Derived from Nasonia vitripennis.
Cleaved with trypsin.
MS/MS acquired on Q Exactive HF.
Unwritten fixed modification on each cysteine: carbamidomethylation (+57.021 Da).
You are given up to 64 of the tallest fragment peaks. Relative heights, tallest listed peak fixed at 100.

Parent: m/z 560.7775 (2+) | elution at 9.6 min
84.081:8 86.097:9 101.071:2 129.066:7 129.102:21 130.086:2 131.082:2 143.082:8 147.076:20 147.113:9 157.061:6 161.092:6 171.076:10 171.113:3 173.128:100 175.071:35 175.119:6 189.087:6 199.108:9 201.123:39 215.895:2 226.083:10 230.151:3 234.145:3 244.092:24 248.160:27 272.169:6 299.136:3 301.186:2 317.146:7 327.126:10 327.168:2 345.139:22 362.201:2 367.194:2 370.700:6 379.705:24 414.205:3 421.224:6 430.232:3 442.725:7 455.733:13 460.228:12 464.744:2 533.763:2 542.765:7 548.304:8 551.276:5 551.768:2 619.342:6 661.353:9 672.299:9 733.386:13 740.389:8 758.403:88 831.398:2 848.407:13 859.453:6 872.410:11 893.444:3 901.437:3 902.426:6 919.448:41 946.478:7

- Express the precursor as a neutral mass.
  Take the m/z, subtract 1.00728, multiply what remains by 2, and you get 1119.540 Da.

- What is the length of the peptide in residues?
  It has 11 residues.

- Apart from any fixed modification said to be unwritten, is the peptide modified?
  No, there is none to report.

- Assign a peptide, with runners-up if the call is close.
  SSSTPTPTQSK
Conf.: 99%

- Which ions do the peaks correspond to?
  [(758.403, "y7"), (175.071, "b2"), (379.705, "y7^2"), (244.092, "b3-H2O"), (345.139, "b4-H2O"), (129.102, "y1-H2O"), (147.076, "a2"), (661.353, "y6"), (147.113, "y1"), (740.389, "y7-H2O"), (84.081, "Imm-K-NH3"), (317.146, "internal-TQS"), (946.478, "y9"), (157.061, "b2-H2O"), (859.453, "y8"), (421.224, "y8-H2O^2"), (370.700, "y7-H2O^2"), (234.145, "y2"), (430.232, "y8^2"), (299.136, "internal-TQS-H2O"), (551.768, "precursor-H2O^2"), (327.168, "internal-PTQ"), (362.201, "y3"), (101.071, "Imm-Q"), (464.744, "y9-H2O^2"), (130.086, "y1-NH3")]

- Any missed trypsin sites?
  It has none.

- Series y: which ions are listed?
  y1, y2, y3, y6, y7, y8 and y9.

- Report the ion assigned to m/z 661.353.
  The ion at m/z 661.353 is y6, corresponding to the last 6 residues (TPTQSK), charge 1+.